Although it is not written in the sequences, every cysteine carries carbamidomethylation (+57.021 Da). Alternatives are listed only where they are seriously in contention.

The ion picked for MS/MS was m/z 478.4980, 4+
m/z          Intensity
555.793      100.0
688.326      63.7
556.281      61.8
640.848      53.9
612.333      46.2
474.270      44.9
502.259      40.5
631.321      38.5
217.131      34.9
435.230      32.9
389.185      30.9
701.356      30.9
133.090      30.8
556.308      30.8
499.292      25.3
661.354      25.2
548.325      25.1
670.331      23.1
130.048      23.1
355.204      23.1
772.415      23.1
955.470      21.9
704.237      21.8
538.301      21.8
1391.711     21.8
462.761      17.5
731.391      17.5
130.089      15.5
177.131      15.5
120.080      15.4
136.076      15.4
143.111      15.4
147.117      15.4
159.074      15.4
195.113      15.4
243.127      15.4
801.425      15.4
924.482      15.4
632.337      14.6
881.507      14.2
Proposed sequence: FPSGIEGLGEYIHGHGLK
How sure: fairly confident
Other contenders: none found
PTMs: none
Molecular formula: C88H131N23O25
Calculated monoisotopic mass: 1909.9686 Da
Bonds covered: 8 of 17
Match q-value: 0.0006
Measured neutral mass: 1909.963 Da
Order not fixed by the main ion series: F1-P2, S3-G4, G9-E10, Y11-L17
Fragment ions: 120.08: imm F; 130.09: y_1-NH3; 136.08: imm Y; 147.12: y_1; 217.13: a_2; 389.19: b_4; 462.76: y_8^2; 502.26: b_5; 555.79: y_10^2; 556.28: y_16^3; 612.33: y_11^2; 631.32: b_6; 632.34: y_12-NH3^2; 640.85: y_12^2; 670.33: b_7-H2O; 688.33: b_7; 801.43: b_8; 1391.71: y_13-H2O

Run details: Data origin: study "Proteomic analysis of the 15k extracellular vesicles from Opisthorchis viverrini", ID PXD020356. Source species: Opisthorchis viverrini. Sample details: material: extracellular vesicles pelleting at 15,000 g (microvesicles); extract: EV cargo (luminal) proteins. The sample was digested using trypsin. Instrument of acquisition: TripleTOF 6600.